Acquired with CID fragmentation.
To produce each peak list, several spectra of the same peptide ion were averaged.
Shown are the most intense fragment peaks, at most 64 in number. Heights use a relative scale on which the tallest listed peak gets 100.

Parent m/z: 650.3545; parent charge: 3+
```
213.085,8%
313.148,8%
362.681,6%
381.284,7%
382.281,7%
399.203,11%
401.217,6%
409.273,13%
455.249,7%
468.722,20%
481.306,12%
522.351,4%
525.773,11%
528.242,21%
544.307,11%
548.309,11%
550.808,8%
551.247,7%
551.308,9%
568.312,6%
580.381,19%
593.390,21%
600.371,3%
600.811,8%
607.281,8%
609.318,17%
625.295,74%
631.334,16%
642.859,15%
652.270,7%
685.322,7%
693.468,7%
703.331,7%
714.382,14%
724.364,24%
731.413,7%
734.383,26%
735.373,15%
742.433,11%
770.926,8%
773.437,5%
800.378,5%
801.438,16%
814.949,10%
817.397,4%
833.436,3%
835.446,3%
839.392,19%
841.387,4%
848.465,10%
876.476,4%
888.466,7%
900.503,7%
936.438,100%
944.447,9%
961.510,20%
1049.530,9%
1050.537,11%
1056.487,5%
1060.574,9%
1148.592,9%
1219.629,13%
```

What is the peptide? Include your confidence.
1. SAYPLVVAVLPDVPESHR | 99%

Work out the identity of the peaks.
213.085  int PD
313.148  y_5++
362.681  y_6++
399.203  y_3
409.273  int PLVV
468.722  y_8++
528.242  y_4
607.281  y_5-H2O
625.295  y_5
631.334  b_6
724.364  y_6
773.437  a_8
801.438  b_8
839.392  y_7
900.503  b_9
936.438  y_8
1049.530  y_9
1050.537  y_9 M+1
1148.592  y_10
1219.629  y_11